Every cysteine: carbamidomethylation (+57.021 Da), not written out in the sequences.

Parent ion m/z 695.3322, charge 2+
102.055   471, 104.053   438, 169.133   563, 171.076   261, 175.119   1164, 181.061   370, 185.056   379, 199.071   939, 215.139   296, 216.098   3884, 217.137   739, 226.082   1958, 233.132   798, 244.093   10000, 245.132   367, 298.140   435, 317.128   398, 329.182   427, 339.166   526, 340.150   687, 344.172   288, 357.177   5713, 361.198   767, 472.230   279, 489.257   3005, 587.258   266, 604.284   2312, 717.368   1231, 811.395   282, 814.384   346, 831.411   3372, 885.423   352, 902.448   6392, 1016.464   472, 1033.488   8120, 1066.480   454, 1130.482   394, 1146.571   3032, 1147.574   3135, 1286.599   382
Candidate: NEIMANIDQWR
Confidence in the match: 0.99
Alternatives: none found
Mods: none
Formula: C59H92N18O19S
Theoretical neutral mass: 1388.6507 Da
Intensity explained: 92%
Bond coverage: 9 of 10
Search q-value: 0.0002
Measured neutral mass: 1388.650 Da
Residues the ladder does not order: N1-E2
Peaks accounted for:
ion	m/z
imm E	102.055
imm M	104.053
y1	175.119
a2	216.098
IM-CO internal	217.137
b2-H2O	226.082
b2	244.093
IM internal	245.132
MAN internal	317.128
a3	329.182
b3-H2O	339.166
b3-NH3	340.150
y2-NH3	344.172
b3	357.177
y2	361.198
y3-NH3	472.230
y3	489.257
y4-NH3	587.258
y4	604.284
y5	717.368
y6-NH3	814.384
y6	831.411
y7-NH3	885.423
y7	902.448
y8-NH3	1016.464
y8	1033.488
y9	1146.571
y9 isotope	1147.574

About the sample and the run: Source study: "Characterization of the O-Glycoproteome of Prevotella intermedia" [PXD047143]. The specimen is from Prevotella intermedia ATCC 25611 = DSM 20706. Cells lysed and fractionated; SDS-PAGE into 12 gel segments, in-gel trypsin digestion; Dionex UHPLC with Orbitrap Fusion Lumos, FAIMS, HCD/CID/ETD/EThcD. Conditions of this sample: strain: ATCC 25611. Proteolysis: trypsin. The instrument was Orbitrap Fusion Lumos, and the fragmentation method was HCD.